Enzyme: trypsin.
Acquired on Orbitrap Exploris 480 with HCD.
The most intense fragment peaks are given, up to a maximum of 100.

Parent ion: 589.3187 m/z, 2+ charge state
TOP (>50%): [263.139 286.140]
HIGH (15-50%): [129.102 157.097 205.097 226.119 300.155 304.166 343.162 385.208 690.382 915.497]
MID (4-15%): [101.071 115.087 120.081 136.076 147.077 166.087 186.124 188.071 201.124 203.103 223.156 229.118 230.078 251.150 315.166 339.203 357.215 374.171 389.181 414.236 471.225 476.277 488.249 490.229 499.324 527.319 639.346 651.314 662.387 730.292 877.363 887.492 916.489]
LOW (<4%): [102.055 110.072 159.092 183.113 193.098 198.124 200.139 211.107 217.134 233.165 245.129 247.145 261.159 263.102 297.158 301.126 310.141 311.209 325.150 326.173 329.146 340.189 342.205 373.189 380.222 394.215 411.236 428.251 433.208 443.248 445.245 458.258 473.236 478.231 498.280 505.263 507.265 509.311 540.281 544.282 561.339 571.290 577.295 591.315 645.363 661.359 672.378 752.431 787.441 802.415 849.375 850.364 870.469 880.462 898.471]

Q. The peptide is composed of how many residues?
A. Residues: 10.

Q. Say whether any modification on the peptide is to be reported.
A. No, there is none to report.

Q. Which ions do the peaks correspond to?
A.
166.087: y1 +F
263.139: y2 +P
488.249: y4 +PQ
651.314: y5 +Y
186.124: b2 +GK
315.166: b3 +E
414.236: b4 +V
527.319: b5 +L
690.382: b6 +Y
787.441: b7 +P
915.497: b8 +Q
245.129: y2-H2O
373.189: y3-H2O
374.171: y3-NH3
471.225: y4-NH3
297.158: b3-H2O
509.311: b5-H2O
672.378: b6-H2O
898.471: b8-NH3
499.324: a5
662.387: a6
339.203: KEV-H2O internal
342.205: EVL internal
357.215: KEV internal
389.181: YPQ internal
505.263: EVLY internal
101.071: imm. Q
102.055: imm. E
120.081: imm. F
136.076: imm. Y

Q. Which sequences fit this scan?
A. GKEVLYPQPF [99%]